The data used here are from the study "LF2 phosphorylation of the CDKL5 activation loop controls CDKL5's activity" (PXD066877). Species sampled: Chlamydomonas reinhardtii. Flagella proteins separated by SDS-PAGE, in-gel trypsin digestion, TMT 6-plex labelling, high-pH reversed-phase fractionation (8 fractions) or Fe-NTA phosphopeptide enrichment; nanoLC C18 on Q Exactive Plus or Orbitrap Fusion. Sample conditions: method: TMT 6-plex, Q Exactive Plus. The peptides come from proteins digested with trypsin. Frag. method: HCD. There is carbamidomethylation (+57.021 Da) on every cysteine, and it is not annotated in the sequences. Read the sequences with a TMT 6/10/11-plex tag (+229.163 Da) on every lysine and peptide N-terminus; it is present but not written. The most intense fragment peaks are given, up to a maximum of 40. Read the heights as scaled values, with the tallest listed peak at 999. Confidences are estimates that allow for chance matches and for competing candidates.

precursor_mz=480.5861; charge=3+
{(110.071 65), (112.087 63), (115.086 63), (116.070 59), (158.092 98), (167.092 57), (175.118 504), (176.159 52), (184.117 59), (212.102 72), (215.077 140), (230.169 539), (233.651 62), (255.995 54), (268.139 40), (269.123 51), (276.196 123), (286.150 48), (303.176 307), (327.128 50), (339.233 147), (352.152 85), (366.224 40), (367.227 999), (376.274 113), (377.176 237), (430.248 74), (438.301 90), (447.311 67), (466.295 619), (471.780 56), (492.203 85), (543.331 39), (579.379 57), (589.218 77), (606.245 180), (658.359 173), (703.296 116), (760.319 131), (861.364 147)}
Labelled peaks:
175.118: y1 +R
377.176: y3 +SD
492.203: y4 +D
606.245: y5 +N
703.296: y6 +P
352.152: y6++
760.319: y7 +G
861.364: y8 +T
367.227: b1 +H
184.117: b1++
466.295: b2 +V
233.651: b2++
579.379: b3 +I
158.092: y1-NH3
589.218: y5-NH3
339.233: a1
438.301: a2
212.102: PN internal
269.123: GPN internal
327.128: PND internal
110.071: imm(H)
112.087: imm(R-NH3)
230.169: whole tag
Candidates, best first:
1. HVITGPNDSDR | high, 99%
Modified residues: only the fixed ones; Elemental formula: C57[13C]4H99N18[15N]O21; Intensity explained: 75%; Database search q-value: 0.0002; From protein: MIR domain-containing protein (CHLRE_16g665450v5, A0A2K3CTW4); Stretches of unproven order: S9-D10